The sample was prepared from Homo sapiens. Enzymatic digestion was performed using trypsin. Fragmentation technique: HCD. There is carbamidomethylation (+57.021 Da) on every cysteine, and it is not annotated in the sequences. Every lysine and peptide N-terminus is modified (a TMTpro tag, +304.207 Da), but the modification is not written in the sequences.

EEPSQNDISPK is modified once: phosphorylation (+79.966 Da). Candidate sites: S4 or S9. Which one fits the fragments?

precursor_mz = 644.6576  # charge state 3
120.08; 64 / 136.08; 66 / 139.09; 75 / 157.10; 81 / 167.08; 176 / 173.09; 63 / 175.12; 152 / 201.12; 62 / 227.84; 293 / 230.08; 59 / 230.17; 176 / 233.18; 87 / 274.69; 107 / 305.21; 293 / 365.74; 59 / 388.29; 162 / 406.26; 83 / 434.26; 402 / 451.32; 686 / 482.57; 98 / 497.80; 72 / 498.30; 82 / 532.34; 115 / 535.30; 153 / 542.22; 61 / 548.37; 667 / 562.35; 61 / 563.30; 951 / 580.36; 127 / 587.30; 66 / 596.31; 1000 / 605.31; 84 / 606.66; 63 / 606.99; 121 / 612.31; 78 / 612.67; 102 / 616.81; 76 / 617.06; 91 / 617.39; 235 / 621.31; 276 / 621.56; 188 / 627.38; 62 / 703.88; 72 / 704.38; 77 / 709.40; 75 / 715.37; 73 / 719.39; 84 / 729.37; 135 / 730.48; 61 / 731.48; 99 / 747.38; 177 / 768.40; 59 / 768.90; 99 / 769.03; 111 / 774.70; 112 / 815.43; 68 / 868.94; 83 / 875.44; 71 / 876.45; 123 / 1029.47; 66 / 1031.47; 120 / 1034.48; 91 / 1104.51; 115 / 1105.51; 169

The ion evidence from y3 at 715.37, b4 at 747.38 and b7 at 1104.51 matches a modified S9 and not a modification on S4. S9 bears the modification, and the peptide is EEPSQNDIS(+79.97)PK.

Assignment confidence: 99%
Ion assignments:
y1 451.32
y2 548.37
y2^2 274.69
y3 715.37
b1 434.26
b2 563.30
b4 747.38
b5 875.44
b7 1104.51
y3-H3PO4 617.39
y4-H3PO4 730.48
y4-H3PO4^2 365.74
b4-H2O 729.37
a1 406.26
a2 535.30
a4 719.39
int PSQND 542.22
tag ion 305.21